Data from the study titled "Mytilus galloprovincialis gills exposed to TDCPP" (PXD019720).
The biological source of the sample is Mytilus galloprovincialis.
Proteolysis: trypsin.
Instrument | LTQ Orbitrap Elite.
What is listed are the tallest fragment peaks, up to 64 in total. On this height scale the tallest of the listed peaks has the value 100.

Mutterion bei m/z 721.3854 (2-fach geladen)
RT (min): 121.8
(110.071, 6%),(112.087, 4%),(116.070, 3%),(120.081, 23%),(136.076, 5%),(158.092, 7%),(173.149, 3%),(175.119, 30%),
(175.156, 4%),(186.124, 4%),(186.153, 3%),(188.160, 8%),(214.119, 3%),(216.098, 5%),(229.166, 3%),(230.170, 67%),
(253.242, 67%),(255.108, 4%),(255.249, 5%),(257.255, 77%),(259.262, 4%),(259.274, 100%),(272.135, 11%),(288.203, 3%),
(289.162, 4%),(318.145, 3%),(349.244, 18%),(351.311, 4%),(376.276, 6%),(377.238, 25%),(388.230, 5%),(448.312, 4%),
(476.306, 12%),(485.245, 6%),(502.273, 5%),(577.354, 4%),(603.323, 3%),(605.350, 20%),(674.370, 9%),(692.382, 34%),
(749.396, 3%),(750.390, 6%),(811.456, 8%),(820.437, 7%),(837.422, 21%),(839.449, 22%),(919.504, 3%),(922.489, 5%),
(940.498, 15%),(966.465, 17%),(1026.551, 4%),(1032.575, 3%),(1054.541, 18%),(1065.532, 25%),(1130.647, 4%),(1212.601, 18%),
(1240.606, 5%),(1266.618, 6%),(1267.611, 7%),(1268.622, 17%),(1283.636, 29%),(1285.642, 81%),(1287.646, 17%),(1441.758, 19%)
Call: (+229.16)-FVESFTNVNR [0.99]
Mods: a TMT 6/10/11-plex tag on the N-terminus
Calculated mass: 1440.7564 Da
Precursor mass error: -0.1 ppm
Share of listed intensity explained: 46%
Backbone bonds with an ion: 9 of 9
Order taken from the database: none
Labelled peaks: imm R-NH3 = 112.087, imm F = 120.081, y(1)-NH3+ = 158.092, y(1)+ = 175.119, intact tag = 230.170, y(2)-NH3+ = 272.135, y(2)+ = 289.162, a(1)+ = 349.244, b(1)+ = 377.238, y(3)+ = 388.230, a(2)+ = 448.312, b(2)+ = 476.306, y(4)-NH3+ = 485.245, y(4)+ = 502.273, a(3)+ = 577.354, y(5)+ = 603.323, b(3)+ = 605.350, b(4)-H2O+ = 674.370, b(4)+ = 692.382, y(6)+ = 750.390, a(5)+ = 811.456, y(7)+ = 837.422, b(5)+ = 839.449, b(6)-H2O+ = 922.489, b(6)+ = 940.498, y(8)+ = 966.465, a(7)+ = 1026.551, b(7)+ = 1054.541, y(9)+ = 1065.532, precursor+ = 1441.758